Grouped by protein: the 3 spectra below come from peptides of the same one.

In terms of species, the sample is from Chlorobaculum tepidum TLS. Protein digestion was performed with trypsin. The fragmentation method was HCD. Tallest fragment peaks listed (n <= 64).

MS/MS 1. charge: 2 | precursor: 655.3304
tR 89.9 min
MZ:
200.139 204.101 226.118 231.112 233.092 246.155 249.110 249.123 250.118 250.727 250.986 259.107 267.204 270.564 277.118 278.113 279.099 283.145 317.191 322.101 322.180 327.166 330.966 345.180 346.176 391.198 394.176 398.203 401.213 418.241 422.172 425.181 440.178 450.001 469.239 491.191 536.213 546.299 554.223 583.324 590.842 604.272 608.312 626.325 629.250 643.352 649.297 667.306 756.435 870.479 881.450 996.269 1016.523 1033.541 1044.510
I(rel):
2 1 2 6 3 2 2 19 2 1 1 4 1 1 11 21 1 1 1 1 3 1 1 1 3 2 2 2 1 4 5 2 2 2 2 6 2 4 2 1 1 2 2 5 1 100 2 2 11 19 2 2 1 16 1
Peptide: EFYNIPQTAAR
Estimated confidence: 99%
Other contenders: none
Ions assigned: internal-PQ at 226.118 | y2 at 246.155 | a2 at 249.123 | internal-YN-CO at 250.118 | b2-H2O at 259.107 | b2 at 277.118 | internal-YN at 278.113 | y3 at 317.191 | y6++ at 322.180 | internal-PQT at 327.166 | internal-YNI at 391.198 | internal-PQTA at 398.203 | y4-NH3 at 401.213 | y4 at 418.241 | b3-H2O at 422.172 | internal-FYN at 425.181 | b3 at 440.178 | internal-PQTAA at 469.239 | b4-H2O at 536.213 | y5 at 546.299 | b4 at 554.223 | y6-NH3 at 626.325 | y6 at 643.352 | b5-H2O at 649.297 | b5 at 667.306 | y7 at 756.435 | y8 at 870.479 | y9-NH3 at 1016.523 | y9 at 1033.541

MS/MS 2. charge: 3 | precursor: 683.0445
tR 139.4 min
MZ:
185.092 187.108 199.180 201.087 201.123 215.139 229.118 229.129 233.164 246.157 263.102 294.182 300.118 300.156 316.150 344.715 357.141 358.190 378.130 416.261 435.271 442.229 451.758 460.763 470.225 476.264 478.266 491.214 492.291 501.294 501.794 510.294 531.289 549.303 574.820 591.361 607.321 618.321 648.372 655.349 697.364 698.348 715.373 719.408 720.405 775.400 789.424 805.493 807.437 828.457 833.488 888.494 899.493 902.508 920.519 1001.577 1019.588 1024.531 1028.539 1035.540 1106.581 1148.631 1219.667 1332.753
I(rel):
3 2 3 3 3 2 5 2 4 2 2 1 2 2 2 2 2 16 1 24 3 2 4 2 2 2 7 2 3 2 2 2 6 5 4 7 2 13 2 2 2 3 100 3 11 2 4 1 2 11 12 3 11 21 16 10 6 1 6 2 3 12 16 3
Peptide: LLAHGVELSVEALPSDGIAR
Estimated confidence: 99%
Other contenders: none
Ions assigned: internal-PS at 185.092 | internal-SV at 187.108 | a2 at 199.180 | internal-EA at 201.087 | internal-LS at 201.123 | internal-VE at 229.118 | y2-NH3 at 229.129 | y2 at 246.157 | internal-PSD at 300.118 | internal-VEA at 300.156 | internal-SVE at 316.150 | internal-PSDG at 357.141 | y7++ at 358.190 | y4 at 416.261 | b4 at 435.271 | b9-H2O++ at 451.758 | b9++ at 460.763 | internal-PSDGI at 470.225 | b5 at 492.291 | b10-H2O++ at 501.294 | b10-H2O++ isotope at 501.794 | b10++ at 510.294 | y5 at 531.289 | b11++ at 574.820 | b6 at 591.361 | y6 at 618.321 | y7-H2O at 697.364 | y7-NH3 at 698.348 | y7 at 715.373 | b7 at 720.405 | a8 at 805.493 | b16-H2O++ at 807.437 | y8 at 828.457 | b8 at 833.488 | y9 at 899.493 | b9-H2O at 902.508 | b9 at 920.519 | b10-H2O at 1001.577 | b10 at 1019.588 | y10 at 1028.539 | b11 at 1148.631 | b12 at 1219.667 | b13 at 1332.753

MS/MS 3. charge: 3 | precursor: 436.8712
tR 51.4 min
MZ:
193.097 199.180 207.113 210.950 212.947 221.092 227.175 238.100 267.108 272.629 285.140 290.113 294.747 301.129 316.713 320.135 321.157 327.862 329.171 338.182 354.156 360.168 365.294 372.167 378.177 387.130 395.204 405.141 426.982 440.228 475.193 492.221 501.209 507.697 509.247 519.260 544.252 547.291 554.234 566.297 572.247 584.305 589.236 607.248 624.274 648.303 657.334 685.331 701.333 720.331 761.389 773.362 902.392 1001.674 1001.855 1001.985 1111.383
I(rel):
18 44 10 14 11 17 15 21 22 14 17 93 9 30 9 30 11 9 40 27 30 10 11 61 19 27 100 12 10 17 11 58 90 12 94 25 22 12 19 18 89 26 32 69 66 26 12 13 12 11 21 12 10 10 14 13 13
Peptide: AYHEALDNGYR
Estimated confidence: 99%
Other contenders: none
Ions assigned: internal-GY-CO at 193.097 | a2 at 207.113 | internal-GY at 221.092 | internal-HE at 267.108 | internal-YH at 301.129 | y2-NH3 at 321.157 | y2 at 338.182 | b3-H2O at 354.156 | b3 at 372.167 | y3-NH3 at 378.177 | y3 at 395.204 | y4-NH3 at 492.221 | b4 at 501.209 | y4 at 509.247 | a5 at 544.252 | b5-H2O at 554.234 | b5 at 572.247 | y5-NH3 at 607.248 | y5 at 624.274 | a6 at 657.334 | b6 at 685.331 | y6-NH3 at 720.331

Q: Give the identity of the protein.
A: S-adenosylmethionine:tRNA ribosyltransferase-isomerase (queA, Q8KEY7).

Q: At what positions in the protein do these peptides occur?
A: LLAHGVELSVEALPSDGIAR (105-124), EFYNIPQTAAR (223-233), AYHEALDNGYR (319-329).

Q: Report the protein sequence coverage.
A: They cover 42 of 340 residues (12%).